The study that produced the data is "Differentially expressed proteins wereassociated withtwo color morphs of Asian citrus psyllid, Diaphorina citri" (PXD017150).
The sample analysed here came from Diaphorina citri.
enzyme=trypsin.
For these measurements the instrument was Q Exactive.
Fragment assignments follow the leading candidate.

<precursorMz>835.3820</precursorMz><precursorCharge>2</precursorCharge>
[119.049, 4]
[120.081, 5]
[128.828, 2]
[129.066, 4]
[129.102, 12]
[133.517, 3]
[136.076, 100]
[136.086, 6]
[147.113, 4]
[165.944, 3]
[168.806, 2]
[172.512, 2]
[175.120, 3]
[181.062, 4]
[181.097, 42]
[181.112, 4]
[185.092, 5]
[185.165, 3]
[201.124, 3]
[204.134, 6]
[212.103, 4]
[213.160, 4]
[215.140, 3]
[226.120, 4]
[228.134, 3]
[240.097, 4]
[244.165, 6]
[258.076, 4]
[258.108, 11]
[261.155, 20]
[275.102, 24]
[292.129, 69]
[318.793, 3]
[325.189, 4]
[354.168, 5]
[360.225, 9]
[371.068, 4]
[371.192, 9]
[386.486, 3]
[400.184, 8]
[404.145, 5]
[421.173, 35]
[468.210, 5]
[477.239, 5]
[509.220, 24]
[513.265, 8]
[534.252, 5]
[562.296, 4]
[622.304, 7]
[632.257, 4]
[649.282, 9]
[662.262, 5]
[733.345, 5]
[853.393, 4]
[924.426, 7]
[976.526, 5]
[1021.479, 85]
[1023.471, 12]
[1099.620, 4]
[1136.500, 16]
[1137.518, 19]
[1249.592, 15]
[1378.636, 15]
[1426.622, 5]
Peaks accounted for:
* 147.113 = y(1) +K
* 204.134 = y(2) +G
* 261.155 = y(3) +G
* 360.225 = y(4) +V
* 509.220 = y(5) +C(+45.99)
* 622.304 = y(6) +I
* 924.426 = y(9) +SSQ
* 1021.479 = y(10) +P
* 1136.500 = y(11) +D
* 1249.592 = y(12) +L
* 1378.636 = y(13) +E
* 292.129 = b(2) +YQ
* 421.173 = b(3) +E
* 534.252 = b(4) +L
* 649.282 = b(5) +D
* 129.102 = y(1)-H2O
* 275.102 = b(2)-NH3
* 404.145 = b(3)-NH3
* 632.257 = b(5)-NH3
* 185.092 = internal PS
* 240.097 = internal QE-H2O
* 258.108 = internal QE
* 371.192 = internal QEL
* 400.184 = internal PSSQ
* 513.265 = internal PSSQI
* 662.262 = internal PSSQIC(+45.99)
* 136.076 = immonium Y
Peptide matches:
  YQELDPSSQIC(+45.99)VGGK | 0.99
Modifications: methylthio (MMTS) blocking on C11
Elemental formula: C70H112N18O25S2
Monoisotopic mass: 1668.7487 Da
Precursor error: +0.4 ppm
Protein match: CLIP domain-containing serine protease 2-like isoform X1 (LOC103515258, A0A3Q0JAT2)
Organism: Diaphorina citri
Order not shown by the fragments: Y1-Q2, S7-Q9